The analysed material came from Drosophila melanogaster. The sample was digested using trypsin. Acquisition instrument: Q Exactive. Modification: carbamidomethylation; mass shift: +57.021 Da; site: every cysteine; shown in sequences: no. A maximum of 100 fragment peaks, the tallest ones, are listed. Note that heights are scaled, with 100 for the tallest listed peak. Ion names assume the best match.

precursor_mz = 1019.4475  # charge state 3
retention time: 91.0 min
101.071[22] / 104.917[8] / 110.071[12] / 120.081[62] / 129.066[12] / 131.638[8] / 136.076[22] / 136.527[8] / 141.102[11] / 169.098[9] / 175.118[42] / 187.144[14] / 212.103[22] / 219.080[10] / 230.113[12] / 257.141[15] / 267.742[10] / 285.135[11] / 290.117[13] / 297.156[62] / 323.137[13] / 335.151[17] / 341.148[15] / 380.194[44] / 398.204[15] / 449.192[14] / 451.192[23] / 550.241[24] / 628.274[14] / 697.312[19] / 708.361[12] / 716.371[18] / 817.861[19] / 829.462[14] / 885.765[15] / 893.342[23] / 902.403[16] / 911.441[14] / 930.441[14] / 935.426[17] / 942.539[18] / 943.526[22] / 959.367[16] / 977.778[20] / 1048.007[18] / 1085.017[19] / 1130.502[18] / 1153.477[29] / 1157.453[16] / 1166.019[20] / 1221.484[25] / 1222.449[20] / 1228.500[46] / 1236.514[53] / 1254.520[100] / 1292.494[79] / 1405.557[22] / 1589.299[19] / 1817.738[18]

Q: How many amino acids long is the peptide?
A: Peptide length = 25 residues.

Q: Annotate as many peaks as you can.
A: 1254.520 b10; 1292.494 y10; 120.081 F immonium; 297.156 internal PAQ; 1236.514 b10-H2O; 1228.500 y10-CH4SO; 175.118 y1; 1153.477 b9; 1221.484 y9; 550.241 y4; 893.342 b7; 212.103 internal QT-H2O; 101.071 Q immonium; 817.861 y13^2; 697.312 y5; 335.151 y2; 959.367 y7; 398.204 internal TPAQ; 257.141 a2; 449.192 y3; 110.071 H immonium; 230.113 internal QT; 141.102 internal PA-CO; 285.135 b2; 169.098 internal PA

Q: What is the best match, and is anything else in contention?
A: HFVDM[Oxidation]SCIFTPAQTLADFDM[Oxidation]FTNCR
Chance of being right: 0.90

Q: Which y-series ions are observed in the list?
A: y1, y2, y3, y4, y5, y7, y9, y10 and y13.

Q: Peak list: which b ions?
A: b2, b7, b9 and b10.

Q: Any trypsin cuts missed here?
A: No missed cleavages.

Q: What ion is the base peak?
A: You are looking at b10 at m/z 1254.520, which corresponds to the first 10 residues (HFVDMSCIFT), charge 1+.